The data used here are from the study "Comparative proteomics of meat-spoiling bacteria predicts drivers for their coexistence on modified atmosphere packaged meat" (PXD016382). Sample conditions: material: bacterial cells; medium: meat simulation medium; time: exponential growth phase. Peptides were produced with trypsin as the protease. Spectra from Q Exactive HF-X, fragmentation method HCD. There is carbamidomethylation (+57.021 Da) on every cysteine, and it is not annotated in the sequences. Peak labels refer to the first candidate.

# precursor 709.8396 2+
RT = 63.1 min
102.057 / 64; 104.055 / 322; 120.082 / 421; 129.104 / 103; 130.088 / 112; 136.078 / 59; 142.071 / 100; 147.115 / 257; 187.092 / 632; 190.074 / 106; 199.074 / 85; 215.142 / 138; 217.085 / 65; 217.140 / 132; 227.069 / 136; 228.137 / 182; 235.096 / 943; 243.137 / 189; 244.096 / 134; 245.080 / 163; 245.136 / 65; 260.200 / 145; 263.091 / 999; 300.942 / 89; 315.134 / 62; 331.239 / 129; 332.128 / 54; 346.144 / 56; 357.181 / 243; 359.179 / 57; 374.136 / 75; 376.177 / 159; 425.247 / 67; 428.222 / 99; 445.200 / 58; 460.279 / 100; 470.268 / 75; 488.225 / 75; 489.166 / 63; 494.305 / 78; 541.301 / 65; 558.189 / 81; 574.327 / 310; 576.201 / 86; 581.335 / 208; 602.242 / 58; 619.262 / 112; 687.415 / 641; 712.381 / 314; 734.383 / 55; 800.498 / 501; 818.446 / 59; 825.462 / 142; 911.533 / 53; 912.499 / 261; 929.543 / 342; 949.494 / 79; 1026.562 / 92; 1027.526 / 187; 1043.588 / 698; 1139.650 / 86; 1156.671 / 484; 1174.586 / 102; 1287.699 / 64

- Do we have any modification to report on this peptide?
  None.

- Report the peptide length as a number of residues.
  12 amino acid residues.

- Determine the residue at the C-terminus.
  K, that is, lysine.

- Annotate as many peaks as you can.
  y1 +K 147.115, y2 +I 260.200, y4 +SF 494.305, y5 +S 581.335, y6 +M 712.381, y7 +L 825.462, y8 +S 912.499, y9 +D 1027.526, y10 +F 1174.586, b2 +ED 245.080, y1-H2O 129.104, y1-NH3 130.088, b2-H2O 227.069, b3-H2O 374.136, b4-H2O 489.166, b5-H2O 576.201, a1 102.057, a2 217.085, imm. M 104.055, imm. F 120.082

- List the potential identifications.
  {"EDFDSLMSSFIK": "confident"}
Apparently also in the isolation window: MMLNEILNEALK, charge 2, m/z 709.88; its peaks: b2 263.091, y3 331.239, b3 376.177, y4 460.279, y5 574.327, b5 619.262, y6 687.415, y7 800.498, y8 929.543, y9 1043.588, y10 1156.671